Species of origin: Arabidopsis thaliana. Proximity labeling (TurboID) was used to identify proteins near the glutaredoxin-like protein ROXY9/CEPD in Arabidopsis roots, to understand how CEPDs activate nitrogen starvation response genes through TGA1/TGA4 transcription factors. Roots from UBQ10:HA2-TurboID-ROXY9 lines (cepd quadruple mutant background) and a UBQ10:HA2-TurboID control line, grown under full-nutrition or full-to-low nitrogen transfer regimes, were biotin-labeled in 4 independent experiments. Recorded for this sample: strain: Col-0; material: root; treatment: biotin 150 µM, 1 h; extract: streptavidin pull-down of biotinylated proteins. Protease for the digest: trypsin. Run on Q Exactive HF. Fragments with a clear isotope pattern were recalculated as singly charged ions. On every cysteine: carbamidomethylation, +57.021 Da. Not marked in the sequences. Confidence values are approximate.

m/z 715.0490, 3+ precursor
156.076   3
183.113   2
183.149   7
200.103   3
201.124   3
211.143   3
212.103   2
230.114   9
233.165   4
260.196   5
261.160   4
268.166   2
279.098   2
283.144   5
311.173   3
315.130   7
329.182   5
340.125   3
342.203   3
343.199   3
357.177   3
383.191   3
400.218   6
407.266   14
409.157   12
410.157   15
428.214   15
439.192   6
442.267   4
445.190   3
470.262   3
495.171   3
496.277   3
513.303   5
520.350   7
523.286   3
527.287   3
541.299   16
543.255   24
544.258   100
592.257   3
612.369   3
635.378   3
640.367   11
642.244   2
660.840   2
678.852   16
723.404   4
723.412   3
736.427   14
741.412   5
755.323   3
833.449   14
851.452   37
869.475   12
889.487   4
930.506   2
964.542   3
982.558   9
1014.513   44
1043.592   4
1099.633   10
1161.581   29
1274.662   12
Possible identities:
  AGADLIVTQLFYDTDIFLK [near certain]
PTMs: none; Elemental formula: C101H155N21O30; Cleavages seen: 15 of 18; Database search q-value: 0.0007; Measured neutral mass: 2142.125 Da; Cleavage: one end was not made by the enzyme
Marked peaks: int VT-H2O = 183.11; b3 = 200.10; int VT = 201.12; int TQ-H2O = 212.10; int TQ = 230.11; int LF-CO = 233.17; y2 = 260.20; int LF = 261.16; int YD = 279.10; int VTQ-H2O = 311.17; b4 = 315.13; int VTQ = 329.18; int DLI = 342.20; int TQL = 343.20; int GADL = 357.18; a5 = 400.22; y3 = 407.27; b5 = 428.21; int IVTQ = 442.27; int DTDI = 445.19; int YDTD = 495.17; a6 = 513.30; y4 = 520.35; b6-H2O = 523.29; b6 = 541.30; a7 = 612.37; y5 = 635.38; b7 = 640.37; b8-H2O = 723.40; y6 = 736.43; b8 = 741.41; y7-H2O = 833.45; y7 = 851.45; b9 = 869.48; b10-H2O = 964.54; b10 = 982.56; y8 = 1014.51; y9 = 1161.58; y10 = 1274.66